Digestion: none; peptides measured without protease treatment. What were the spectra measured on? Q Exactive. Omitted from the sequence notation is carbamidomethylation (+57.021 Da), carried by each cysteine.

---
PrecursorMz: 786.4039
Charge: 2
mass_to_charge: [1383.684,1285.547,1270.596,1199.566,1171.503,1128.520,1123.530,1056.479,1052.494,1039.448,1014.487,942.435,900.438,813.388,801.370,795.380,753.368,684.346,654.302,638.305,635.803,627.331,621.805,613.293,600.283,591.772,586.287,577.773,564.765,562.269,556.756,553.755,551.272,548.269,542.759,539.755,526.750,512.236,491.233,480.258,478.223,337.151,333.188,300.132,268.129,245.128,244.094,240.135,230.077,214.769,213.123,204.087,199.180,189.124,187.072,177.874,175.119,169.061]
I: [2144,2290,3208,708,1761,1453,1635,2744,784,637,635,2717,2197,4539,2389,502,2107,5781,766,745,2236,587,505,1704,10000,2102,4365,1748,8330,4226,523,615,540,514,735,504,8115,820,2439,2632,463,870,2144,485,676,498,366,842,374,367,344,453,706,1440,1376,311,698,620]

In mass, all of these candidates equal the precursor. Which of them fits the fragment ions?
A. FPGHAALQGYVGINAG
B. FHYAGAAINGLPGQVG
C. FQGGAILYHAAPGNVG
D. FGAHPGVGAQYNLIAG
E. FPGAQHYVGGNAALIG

Select E (FPGAQHYVGGNAALIG). Count the b and y ions that match: 1 for A, 0 for B, 0 for C, 3 for D and 13 for E.

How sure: very strong, 99%
Fragment assignments: {"y2": 189.124, "b2": 245.128, "int(GGNA)": 300.132, "int(PGAQH)": 491.233, "b11²⁺": 564.765, "b12-NH3²⁺": 591.772, "b12²⁺": 600.283, "b13²⁺": 635.803, "b6": 638.305, "int(PGAQHY)": 654.302, "b7": 801.370, "b8": 900.438, "b10": 1014.487, "b11": 1128.520, "b12": 1199.566, "b13": 1270.596, "b14": 1383.684}